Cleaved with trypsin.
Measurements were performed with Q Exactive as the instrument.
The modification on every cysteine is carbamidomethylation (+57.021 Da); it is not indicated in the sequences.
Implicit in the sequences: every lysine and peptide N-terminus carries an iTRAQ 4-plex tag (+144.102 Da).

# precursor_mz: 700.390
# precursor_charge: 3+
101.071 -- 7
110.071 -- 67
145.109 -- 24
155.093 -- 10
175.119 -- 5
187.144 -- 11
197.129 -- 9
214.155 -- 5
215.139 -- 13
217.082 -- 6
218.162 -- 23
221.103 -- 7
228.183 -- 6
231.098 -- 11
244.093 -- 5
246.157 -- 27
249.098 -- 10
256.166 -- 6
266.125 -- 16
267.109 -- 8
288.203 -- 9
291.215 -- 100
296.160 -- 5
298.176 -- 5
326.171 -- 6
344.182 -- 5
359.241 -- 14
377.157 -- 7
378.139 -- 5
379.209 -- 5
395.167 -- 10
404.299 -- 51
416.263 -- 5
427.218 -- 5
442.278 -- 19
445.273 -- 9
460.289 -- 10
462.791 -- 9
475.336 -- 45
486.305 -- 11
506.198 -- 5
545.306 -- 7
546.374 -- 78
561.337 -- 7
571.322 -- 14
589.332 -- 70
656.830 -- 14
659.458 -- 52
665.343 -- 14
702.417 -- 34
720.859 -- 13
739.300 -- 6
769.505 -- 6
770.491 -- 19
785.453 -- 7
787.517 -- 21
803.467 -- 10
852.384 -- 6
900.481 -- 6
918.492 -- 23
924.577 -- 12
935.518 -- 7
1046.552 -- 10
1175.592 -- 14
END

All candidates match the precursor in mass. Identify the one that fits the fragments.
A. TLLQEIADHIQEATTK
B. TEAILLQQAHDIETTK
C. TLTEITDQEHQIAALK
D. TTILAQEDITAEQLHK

It's C: TLTEITDQEHQIAALK.

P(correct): 99%
Marked peaks: 101.071 is imm. Q, 110.071 is imm. H, 145.109 is cleaved tag, 187.144 is internal LT-CO, 197.129 is internal LT-H2O, 215.139 is internal LT, 217.082 is internal TD, 218.162 is a1, 231.098 is internal TE, 244.093 is internal DQ, 246.157 is b1, 249.098 is internal EH-H2O, 256.166 is internal IAA, 266.125 is internal HQ, 267.109 is internal EH, 291.215 is y1, 326.171 is internal LTE-H2O, 344.182 is internal LTE, 359.241 is b2, 377.157 is internal QEH-H2O, 379.209 is internal HQI, 395.167 is internal QEH, 404.299 is y2, 442.278 is b3-H2O, 460.289 is b3, 462.791 is y7++, 475.336 is y3, 546.374 is y4, 561.337 is a4, 571.322 is b4-H2O, 589.332 is b4, 656.830 is b10++, 659.458 is y5, 702.417 is b5, 720.859 is b11++, 770.491 is y6-NH3, 785.453 is b6-H2O, 787.517 is y6, 803.467 is b6, 900.481 is b7-H2O, 918.492 is b7, 924.577 is y7, 1046.552 is b8, 1175.592 is b9